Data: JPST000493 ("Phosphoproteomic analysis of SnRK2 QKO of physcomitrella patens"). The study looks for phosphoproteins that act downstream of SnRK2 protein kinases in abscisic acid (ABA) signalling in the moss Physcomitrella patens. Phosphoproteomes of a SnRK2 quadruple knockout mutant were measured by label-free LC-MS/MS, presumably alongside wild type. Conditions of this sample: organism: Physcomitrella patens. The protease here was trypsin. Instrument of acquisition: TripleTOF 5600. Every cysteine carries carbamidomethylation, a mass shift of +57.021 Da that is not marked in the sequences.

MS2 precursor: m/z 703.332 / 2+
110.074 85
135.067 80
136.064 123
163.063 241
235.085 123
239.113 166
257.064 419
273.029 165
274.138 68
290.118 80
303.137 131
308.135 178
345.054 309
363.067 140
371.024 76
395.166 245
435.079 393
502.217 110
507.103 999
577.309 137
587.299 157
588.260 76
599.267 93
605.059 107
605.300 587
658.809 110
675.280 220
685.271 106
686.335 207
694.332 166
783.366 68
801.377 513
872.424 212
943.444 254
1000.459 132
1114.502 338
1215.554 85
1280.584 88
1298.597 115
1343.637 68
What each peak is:
y_7 605.300
b_7 801.377
b_11 1114.502
b_9 943.444
b_8 872.424
b_6 686.335
parent-H2O 2+ 694.332
b_10 1000.459
b_13-H2O 1298.597
b_4 502.217
b_13 2+ 658.809
b_12-H2O 2+ 599.267
b_12 1215.554
y_7-NH3 588.260
b_7-H2O 783.366
y_3-H2O 274.138
Suggested sequence: ERTDALDAAGNTTA (prob. 0.99)
PTMs: none
Elemental formula: C55H92N18O25
Explained intensity: 39%
Backbone bonds with an ion: 9 of 13
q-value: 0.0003
Specificity: one end was not made by the enzyme
Stretches of unproven order: E1-D4, A5-L6